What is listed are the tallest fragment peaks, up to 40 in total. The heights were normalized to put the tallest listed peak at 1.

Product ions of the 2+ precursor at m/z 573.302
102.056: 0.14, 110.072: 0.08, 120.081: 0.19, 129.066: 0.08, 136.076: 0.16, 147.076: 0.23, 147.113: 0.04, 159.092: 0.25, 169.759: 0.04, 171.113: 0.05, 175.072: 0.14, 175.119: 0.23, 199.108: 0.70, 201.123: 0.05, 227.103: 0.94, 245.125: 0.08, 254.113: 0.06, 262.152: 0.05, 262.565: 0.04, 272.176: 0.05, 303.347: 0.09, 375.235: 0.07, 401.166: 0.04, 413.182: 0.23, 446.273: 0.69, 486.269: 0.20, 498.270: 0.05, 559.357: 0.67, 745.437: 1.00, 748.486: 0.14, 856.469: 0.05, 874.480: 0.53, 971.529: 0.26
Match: SSPEWIALSR
Reliability: 0.99
Other candidates: -
Mods: none
Molecular formula: C51H80N14O16
Calculated monoisotopic mass: 1144.5877 Da
Explained intensity: 87%
Cleavages seen: 8 of 9
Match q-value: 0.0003
Peak labels:
102.056: 0.14 [imm(E)], 110.072: 0.08 [?], 120.081: 0.19 [?], 129.066: 0.08 [?], 136.076: 0.16 [?], 147.076: 0.23 [a2], 147.113: 0.04 [?], 159.092: 0.25 [imm(W)], 169.759: 0.04 [?], 171.113: 0.05 [?], 175.072: 0.14 [b2], 175.119: 0.23 [y1], 199.108: 0.70 [int(PE-28)], 201.123: 0.05 [int(LS)], 227.103: 0.94 [int(PE)], 245.125: 0.08 [y2-17], 254.113: 0.06 [b3-18], 262.152: 0.05 [y2], 262.565: 0.04 [?], 272.176: 0.05 [?], 303.347: 0.09 [?], 375.235: 0.07 [y3], 401.166: 0.04 [b4], 413.182: 0.23 [int(PEW)], 446.273: 0.69 [y4], 486.269: 0.20 [y8^2+], 498.270: 0.05 [?], 559.357: 0.67 [y5], 745.437: 1.00 [y6], 748.486: 0.14 [?], 856.469: 0.05 [y7-18], 874.480: 0.53 [y7], 971.529: 0.26 [y8]

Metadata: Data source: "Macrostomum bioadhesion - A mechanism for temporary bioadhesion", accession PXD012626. Sample species: Macrostomum lignano. Recorded for this sample: strain: DV1; material: tail tissue; extract: deglycosylated. The digestion used trypsin. The measurements used Q Exactive as the mass spectrometer and HCD for fragmentation.